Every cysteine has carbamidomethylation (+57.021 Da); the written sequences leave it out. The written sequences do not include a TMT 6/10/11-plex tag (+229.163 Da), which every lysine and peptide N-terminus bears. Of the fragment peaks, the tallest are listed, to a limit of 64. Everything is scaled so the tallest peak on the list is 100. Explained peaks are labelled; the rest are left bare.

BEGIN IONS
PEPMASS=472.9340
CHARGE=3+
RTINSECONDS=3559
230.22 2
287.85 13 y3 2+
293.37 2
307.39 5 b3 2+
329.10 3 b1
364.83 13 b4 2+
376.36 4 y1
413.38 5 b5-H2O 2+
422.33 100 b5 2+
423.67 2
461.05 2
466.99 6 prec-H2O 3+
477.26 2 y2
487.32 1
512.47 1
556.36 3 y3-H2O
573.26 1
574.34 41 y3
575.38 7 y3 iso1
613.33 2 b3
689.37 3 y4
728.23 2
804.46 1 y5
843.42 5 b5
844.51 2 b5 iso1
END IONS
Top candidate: VFHDDPTK (confidence 99%)
PTMs: only the fixed ones; Elemental formula: C59[13C]8H103N13[15N]2O18; Precursor error: -0.9 ppm; Backbone bonds with an ion: 6 of 7; From protein: fructose-bisphosphate aldolase (FBA, A0SNW9); Organism: Paratrimastix pyriformis; Measured neutral mass: 1415.780 Da; Order taken from the database: F2-H3

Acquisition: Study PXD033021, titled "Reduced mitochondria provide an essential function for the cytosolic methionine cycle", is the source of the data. Species: Paratrimastix pyriformis. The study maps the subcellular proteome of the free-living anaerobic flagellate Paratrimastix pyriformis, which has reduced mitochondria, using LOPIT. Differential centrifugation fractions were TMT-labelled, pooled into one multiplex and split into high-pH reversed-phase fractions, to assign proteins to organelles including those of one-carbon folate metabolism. Proteolytic enzyme: trypsin. Instrument used: Orbitrap Fusion. Fragmentation used: CID. Fragment tolerance: 0.5 m/z.